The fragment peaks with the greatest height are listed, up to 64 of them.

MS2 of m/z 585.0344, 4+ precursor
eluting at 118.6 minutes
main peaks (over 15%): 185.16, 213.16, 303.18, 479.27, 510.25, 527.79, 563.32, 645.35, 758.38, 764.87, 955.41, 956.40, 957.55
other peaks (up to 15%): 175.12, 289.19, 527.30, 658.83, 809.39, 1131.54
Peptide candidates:
#1 KVATYMDPDGKGQDWNLEAAK	fairly confident
Molecular formula: C102H157N27O34S | Theoretical neutral mass: 2336.1107 Da | Precursor error: -0.9 ppm | Matched intensity: 33% | Bond coverage: 6 of 20 | Taxon: Pseudomonas putida
Annotated peaks: y3 (289.19), y14 3+ (510.25), b5 (563.32), y6 (645.35), y12 2+ (658.83), y14 2+ (764.87), b7 (809.39), y10 (1131.54)

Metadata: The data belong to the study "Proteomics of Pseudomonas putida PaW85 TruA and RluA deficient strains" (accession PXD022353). Source species: Pseudomonas putida KT2440. The protein sample was treated with trypsin for digestion. The mass spectrometer used for acquisition was LTQ Orbitrap XL.